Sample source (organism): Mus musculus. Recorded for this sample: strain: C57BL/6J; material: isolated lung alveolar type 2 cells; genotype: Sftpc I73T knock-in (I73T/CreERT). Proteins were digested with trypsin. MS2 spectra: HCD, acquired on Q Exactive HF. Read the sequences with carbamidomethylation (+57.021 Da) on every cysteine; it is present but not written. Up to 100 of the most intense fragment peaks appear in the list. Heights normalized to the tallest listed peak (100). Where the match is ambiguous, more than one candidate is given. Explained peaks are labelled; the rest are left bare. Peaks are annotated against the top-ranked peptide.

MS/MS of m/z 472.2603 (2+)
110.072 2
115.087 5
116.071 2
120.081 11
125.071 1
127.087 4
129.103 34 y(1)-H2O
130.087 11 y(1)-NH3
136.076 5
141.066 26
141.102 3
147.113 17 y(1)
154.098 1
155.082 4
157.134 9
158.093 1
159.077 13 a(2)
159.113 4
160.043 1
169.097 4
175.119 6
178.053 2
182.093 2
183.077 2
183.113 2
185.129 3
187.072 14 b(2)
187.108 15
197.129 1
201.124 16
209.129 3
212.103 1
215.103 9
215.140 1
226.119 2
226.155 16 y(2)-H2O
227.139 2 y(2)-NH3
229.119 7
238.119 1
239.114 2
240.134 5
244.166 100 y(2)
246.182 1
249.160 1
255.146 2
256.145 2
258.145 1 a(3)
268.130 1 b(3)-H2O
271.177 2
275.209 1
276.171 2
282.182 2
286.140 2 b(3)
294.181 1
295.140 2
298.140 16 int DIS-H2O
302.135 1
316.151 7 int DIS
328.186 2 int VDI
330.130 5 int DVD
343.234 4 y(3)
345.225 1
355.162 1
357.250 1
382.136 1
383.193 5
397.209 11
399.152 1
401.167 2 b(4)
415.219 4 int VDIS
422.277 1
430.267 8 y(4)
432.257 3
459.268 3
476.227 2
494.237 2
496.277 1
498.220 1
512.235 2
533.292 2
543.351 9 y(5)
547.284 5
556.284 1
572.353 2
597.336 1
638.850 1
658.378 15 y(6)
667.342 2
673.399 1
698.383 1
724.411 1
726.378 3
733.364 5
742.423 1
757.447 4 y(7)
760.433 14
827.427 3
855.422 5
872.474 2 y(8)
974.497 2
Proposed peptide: ADVDISVPK
Confidence: 0.99
Modifications: none | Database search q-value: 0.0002 | Measured neutral mass: 942.506 Da